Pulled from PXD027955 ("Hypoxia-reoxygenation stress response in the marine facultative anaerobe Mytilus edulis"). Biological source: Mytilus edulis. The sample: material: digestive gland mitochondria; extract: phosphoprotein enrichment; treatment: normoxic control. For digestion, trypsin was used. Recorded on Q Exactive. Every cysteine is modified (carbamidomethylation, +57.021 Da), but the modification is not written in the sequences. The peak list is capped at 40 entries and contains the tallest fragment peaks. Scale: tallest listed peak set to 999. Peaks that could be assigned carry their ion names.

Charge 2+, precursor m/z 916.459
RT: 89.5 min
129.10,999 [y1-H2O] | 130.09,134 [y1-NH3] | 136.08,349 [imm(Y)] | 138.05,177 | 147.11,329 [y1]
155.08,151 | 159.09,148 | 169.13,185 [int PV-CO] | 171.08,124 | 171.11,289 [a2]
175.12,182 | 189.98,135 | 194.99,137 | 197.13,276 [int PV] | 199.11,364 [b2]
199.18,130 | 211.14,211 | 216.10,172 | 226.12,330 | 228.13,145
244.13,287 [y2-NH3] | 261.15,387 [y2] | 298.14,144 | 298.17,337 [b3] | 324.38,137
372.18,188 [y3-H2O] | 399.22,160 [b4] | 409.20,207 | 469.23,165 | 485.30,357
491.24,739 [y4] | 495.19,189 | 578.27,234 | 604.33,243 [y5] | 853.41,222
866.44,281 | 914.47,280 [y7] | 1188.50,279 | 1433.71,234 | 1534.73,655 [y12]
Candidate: TPVTEDKFYFLTENK [very high]
Theoretical neutral mass: 1830.9040 Da | Share of listed intensity explained: 58% | Cleavages seen: 8 of 14 | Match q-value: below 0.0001 | Measured neutral mass: 1830.903 Da